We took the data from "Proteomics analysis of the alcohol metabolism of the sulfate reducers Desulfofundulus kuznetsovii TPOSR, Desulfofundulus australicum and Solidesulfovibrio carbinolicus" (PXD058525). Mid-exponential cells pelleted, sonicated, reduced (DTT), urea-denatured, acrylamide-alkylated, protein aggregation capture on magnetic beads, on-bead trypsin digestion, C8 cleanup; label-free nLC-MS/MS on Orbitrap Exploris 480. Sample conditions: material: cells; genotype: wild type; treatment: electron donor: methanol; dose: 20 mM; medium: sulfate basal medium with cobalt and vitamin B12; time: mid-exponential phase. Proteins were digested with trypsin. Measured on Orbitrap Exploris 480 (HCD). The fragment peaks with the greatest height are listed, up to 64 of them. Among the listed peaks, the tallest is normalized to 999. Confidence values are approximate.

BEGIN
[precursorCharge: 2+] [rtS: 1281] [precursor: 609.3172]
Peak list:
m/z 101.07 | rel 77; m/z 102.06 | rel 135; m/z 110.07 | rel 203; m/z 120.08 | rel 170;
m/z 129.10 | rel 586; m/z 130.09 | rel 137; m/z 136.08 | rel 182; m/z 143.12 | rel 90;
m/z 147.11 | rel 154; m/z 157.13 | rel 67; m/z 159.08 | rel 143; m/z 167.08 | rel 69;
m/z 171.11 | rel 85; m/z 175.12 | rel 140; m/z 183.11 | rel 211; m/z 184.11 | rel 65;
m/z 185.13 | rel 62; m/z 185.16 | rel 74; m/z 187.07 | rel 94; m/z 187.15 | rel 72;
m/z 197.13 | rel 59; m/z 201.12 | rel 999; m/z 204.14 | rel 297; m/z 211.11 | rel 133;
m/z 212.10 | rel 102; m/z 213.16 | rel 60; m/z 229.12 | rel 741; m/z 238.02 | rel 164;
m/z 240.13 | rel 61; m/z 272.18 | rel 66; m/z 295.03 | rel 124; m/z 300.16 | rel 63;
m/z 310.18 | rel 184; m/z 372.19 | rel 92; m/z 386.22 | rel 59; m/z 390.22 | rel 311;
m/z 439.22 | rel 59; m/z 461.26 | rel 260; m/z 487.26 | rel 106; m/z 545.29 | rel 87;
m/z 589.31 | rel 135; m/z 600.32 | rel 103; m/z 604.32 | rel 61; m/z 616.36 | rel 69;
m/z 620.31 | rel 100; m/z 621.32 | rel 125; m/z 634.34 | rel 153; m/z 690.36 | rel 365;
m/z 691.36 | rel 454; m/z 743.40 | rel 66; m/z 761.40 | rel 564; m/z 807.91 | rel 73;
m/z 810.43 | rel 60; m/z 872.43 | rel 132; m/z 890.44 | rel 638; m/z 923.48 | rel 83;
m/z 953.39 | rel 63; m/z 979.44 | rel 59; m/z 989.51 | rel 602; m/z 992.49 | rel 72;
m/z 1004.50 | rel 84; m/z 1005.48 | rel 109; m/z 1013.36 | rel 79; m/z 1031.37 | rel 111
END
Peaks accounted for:
  101.07 Q immonium
  102.06 a_1
  129.10 y_1-H2O
  130.09 y_1-NH3
  147.11 y_1
  201.12 a_2
  204.14 y_2
  211.11 b_2-H2O
  229.12 b_2
  300.16 int(VEA)
  310.18 b_3-H2O
  372.19 y_7-H2O(2+)
  390.22 y_3
  439.22 b_4-H2O
  461.26 y_4
  589.31 y_5
  600.32 p-H2O(2+)
  690.36 y_6
  761.40 y_7
  872.43 y_8-H2O
  890.44 y_8
  989.51 y_9
Best hit: EVVEATQAWGK
Confidence: 0.99
Other contenders: none found
Calculated monoisotopic mass: 1216.6088 Da
Explained intensity: 60%
Bond coverage: 9 of 10
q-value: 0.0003
From protein: L,D-TPase catalytic domain-containing protein (C3Y92_19920, A0A4V0YRD1)
Precursor neutral mass: 1216.620 Da
Residues the ladder does not order: E1-V2